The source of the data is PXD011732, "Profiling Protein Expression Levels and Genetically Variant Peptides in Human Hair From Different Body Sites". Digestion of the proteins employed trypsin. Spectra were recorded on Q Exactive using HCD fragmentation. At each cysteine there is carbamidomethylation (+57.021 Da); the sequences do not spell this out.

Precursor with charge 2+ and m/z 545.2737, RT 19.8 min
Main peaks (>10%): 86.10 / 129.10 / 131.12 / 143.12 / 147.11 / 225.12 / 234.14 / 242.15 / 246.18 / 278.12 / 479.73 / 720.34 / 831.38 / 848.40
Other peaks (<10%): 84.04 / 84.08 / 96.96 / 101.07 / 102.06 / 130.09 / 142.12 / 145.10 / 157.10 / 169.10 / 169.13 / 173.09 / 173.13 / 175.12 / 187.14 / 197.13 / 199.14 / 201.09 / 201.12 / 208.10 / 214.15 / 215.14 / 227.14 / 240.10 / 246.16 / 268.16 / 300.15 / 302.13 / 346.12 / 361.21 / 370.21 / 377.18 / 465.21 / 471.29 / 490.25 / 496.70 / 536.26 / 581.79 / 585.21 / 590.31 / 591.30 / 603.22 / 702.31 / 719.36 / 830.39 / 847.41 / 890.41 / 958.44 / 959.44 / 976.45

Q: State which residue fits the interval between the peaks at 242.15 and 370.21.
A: Here the gap is 128.06, a match for glutamine (Q) with its residue mass of 128.06.

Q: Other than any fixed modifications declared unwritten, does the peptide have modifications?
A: Affirmative: deamidation on N7.

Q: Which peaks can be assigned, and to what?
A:
147.11 y1
246.18 y2
361.21 y3
490.25 y4
591.30 y5
720.34 y6
848.40 y7
976.45 y8
242.15 b2
370.21 b3
129.10 y1-H2O
130.09 y1-NH3
830.39 y7-H2O
831.38 y7-NH3
958.44 y8-H2O
959.44 y8-NH3
479.73 y8-H2O++
225.12 b2-NH3
214.15 a2
346.12 internal TEN(deam)
84.04 E-H2O immonium
84.08 K-NH3 immonium
86.10 L/I immonium
101.07 Q immonium
102.06 E immonium

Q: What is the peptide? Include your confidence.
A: LQQETEN(deam)VK
Estimated probability: 99%
Other candidates: -